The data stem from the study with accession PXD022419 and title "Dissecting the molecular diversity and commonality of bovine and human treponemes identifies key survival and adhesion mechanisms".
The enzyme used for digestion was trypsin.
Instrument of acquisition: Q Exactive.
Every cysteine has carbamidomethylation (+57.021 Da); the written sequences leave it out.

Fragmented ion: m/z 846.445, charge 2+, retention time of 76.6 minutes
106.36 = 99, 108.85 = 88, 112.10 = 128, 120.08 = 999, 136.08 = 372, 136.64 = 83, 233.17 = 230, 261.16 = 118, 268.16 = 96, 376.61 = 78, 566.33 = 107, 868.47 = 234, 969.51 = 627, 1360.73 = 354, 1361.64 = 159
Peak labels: 868.47 (y8); 969.51 (y9); 261.16 (b2); 233.17 (a2); 120.08 (immonium F); 136.08 (immonium Y)
Leading candidate: FIADYLTGFGLAFTR
Reliability: tentative
Other possibilities: nothing close
Observed mass: 1690.875 Da